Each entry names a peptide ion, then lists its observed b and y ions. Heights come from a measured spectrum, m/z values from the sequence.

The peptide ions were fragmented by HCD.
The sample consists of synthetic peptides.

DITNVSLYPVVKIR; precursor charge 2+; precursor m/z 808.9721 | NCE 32
175.119; 6 (y1)
229.118; 26 (b2)
288.203; 3 (y2)
330.166; 11 (b3)
416.298; 7 (y3)
437.779; 2 (y7++)
444.209; 14 (b4)
515.366; 4 (y4)
537.837; 3 (y9++)
543.277; 16 (b5)
587.371; 3 (y10++)
614.435; 2 (y5)
630.309; 3 (b6)
644.393; 2 (y11++)
694.917; 7 (y12++)
711.488; 60 (y6)
743.393; 1 (b7)
874.551; 47 (y7)
906.457; 1 (b8)
987.635; 25 (y8)
1074.667; 100 (y9)
1173.735; 15 (y10)
1287.778; 11 (y11)
1388.826; 6 (y12)

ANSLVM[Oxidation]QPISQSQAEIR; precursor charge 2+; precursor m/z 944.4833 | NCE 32
175.119; 6 (y1)
186.087; 8 (b2)
273.119; 16 (b3)
288.203; 12 (y2)
386.203; 10 (b4)
417.246; 4 (y3)
485.272; 7 (b5)
488.283; 6 (y4)
564.804; 2 (y10++)
616.341; 4 (y5)
632.307; 3 (b6)
703.373; 11 (y6)
760.366; 2 (b7)
831.432; 8 (y7)
918.464; 25 (y8)
1031.548; 5 (y9)
1128.601; 100 (y10)
1256.659; 25 (y11)
1403.695; 17 (y12)
1502.763; 6 (y13)
1615.847; 2 (y14)

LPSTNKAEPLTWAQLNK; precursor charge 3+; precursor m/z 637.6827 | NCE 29
147.113; 10 (y1)
211.144; 34 (b2)
261.156; 19 (y2)
298.176; 5 (b3)
374.240; 15 (y3)
380.211; 8 (y6++)
421.224; 9 (b8++)
430.735; 7 (y7++)
469.751; 41 (b9++)
502.298; 18 (y4)
513.267; 2 (b5)
526.293; 14 (b10++)
535.803; 37 (y9++)
573.336; 60 (y5)
576.817; 10 (b11++)
600.325; 66 (y10++)
641.362; 6 (b6)
669.856; 2 (b12++)
699.891; 3 (y12++)
705.375; 3 (b13++)
712.399; 5 (b7)
756.912; 6 (y13++)
759.415; 71 (y6)
769.404; 8 (b14++)
807.436; 16 (y14++)
841.441; 46 (b8)
850.952; 76 (y15++)
860.462; 100 (y7)
882.968; 3 (b16++)
899.478; 53 (y16++)
938.494; 9 (b9)
973.547; 15 (y8)
1051.578; 9 (b10)
1070.599; 50 (y9)
1152.626; 7 (b11)
1199.642; 9 (y10)
1270.679; 12 (y11)

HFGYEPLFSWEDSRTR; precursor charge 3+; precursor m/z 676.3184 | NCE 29
175.119; 3 (y1)
260.154; 8 (y4++)
285.135; 34 (b2)
518.744; 3 (y8++)
634.262; 5 (b5)
697.347; 25 (y11++)
761.868; 5 (y12++)
763.369; 1 (y6)
843.400; 8 (y13++)
844.399; 3 (b7)
871.910; 100 (y14++)
876.394; 1 (b14++)
945.444; 73 (y15++)

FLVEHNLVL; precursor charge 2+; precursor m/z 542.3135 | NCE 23
132.102; 30 (y1)
231.170; 20 (y2)
261.160; 22 (b2)
360.228; 3 (b3)
370.690; 5 (b6++)
427.232; 57 (b7++)
476.766; 26 (b8++)
595.356; 2 (y5)
626.330; 2 (b5)
724.399; 5 (y6)
740.373; 12 (b6)
823.467; 27 (y7)
853.457; 100 (b7)
936.551; 3 (y8)
952.525; 41 (b8)

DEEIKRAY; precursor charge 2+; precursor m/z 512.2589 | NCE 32
182.081; 10 (y1)
245.077; 88 (b2)
253.118; 6 (y2)
269.161; 1 (y4++)
325.703; 14 (y5++)
374.119; 62 (b3)
386.203; 11 (b6++)
390.224; 29 (y6++)
409.219; 40 (y3)
421.722; 11 (b7++)
454.745; 56 (y7++)
487.203; 3 (b4)
537.314; 100 (y4)
650.398; 80 (y5)
771.400; 3 (b6)
779.441; 67 (y6)
842.437; 1 (b7)
908.484; 1 (y7)

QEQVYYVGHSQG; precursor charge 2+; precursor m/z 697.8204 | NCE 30
204.098; 3 (y2)
258.108; 45 (b2)
291.130; 14 (y3)
386.167; 42 (b3)
428.189; 33 (y4)
485.210; 85 (y5)
584.279; 59 (y6)
596.275; 6 (b10++)
648.299; 3 (b5)
747.342; 71 (y7)
910.405; 100 (y8)
1009.474; 36 (y9)
1137.532; 21 (y10)
1266.575; 3 (y11)

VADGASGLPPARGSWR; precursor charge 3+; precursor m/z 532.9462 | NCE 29
171.113; 18 (b2)
175.119; 4 (y1)
286.140; 4 (b3)
343.161; 3 (b4)
414.198; 1 (b5)
463.751; 17 (y8++)
520.293; 3 (y9++)
548.804; 20 (y10++)
592.320; 50 (y11++)
627.839; 14 (y12++)
656.349; 41 (y13++)
671.336; 3 (b8)
713.863; 100 (y14++)
749.381; 39 (y15++)

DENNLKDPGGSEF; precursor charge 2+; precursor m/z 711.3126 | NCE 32
166.086; 96 (y1)
245.077; 54 (b2)
295.129; 13 (y2)
359.120; 22 (b3)
382.161; 8 (y3)
439.182; 3 (y4)
473.163; 49 (b4)
492.225; 2 (b9++)
520.736; 7 (b10++)
564.252; 5 (b11++)
586.247; 53 (b5)
593.257; 100 (y6)
708.284; 22 (y7)
714.342; 7 (b6)
829.369; 73 (b7)
836.378; 61 (y8)
926.421; 2 (b8)
949.463; 23 (y9)
983.443; 12 (b9)
1040.464; 15 (b10)
1063.505; 10 (y10)
1127.496; 23 (b11)
1177.548; 7 (y11)
1256.539; 12 (b12)

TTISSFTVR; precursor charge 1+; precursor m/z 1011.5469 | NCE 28
175.119; 100 (y1)
274.187; 16 (y2)
375.235; 10 (y3)
403.219; 9 (b4)
522.303; 9 (y4)
609.336; 12 (y5)
637.319; 6 (b6)
738.367; 11 (b7)
809.452; 6 (y7)
837.435; 6 (b8)

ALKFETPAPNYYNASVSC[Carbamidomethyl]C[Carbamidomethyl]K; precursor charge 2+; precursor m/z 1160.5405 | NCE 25
313.223; 10 (b3)
460.292; 30 (b4)
554.206; 50 (y4)
589.334; 30 (b5)
690.382; 60 (b6)
740.307; 10 (y6)
811.344; 30 (y7)
858.472; 40 (b8)
925.387; 20 (y8)
1068.480; 30 (y18++)
1088.450; 20 (y9)
1232.631; 20 (b11)
1395.694; 20 (b12)
1462.609; 40 (y12)
1630.699; 100 (y14)
1731.746; 20 (y15)